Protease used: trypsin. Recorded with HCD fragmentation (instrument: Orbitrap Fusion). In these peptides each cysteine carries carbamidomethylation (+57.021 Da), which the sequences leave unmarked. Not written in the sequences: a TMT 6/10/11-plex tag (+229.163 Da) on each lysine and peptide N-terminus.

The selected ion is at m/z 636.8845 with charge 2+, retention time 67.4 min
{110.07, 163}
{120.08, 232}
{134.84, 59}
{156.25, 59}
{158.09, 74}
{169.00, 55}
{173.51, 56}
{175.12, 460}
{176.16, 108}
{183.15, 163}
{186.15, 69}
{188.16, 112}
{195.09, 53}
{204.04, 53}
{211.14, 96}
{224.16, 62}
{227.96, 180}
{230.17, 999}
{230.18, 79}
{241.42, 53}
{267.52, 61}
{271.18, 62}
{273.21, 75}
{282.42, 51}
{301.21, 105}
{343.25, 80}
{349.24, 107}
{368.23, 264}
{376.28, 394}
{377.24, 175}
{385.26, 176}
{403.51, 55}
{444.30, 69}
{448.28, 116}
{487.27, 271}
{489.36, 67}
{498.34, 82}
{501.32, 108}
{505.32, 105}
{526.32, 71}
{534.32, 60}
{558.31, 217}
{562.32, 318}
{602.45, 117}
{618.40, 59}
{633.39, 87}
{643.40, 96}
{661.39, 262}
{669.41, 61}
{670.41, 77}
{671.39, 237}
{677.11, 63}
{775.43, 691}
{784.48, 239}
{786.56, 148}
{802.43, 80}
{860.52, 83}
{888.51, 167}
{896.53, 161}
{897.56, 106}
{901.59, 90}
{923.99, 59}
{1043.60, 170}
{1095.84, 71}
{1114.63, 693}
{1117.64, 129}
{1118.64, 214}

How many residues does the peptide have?
Length: 9 residues.

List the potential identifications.
FANVNIPIR (99%)

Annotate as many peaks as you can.
- 175.12: y1
- 385.26: y3
- 498.34: y4
- 896.53: y8
- 377.24: b1
- 448.28: b2
- 562.32: b3
- 661.39: b4
- 775.43: b5
- 888.51: b6
- 158.09: y1-NH3
- 271.18: y2-NH3
- 368.23: y3-NH3
- 349.24: a1
- 534.32: a3
- 633.39: a4
- 860.52: a6
- 120.08: imm. F
- 230.17: intact tag

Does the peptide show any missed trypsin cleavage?
There are none.

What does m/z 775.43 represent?
The annotation at m/z 775.43 is b5, which stands for the first 5 residues (FANVN), charge 1+.

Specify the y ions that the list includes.
y1, y3, y4 and y8.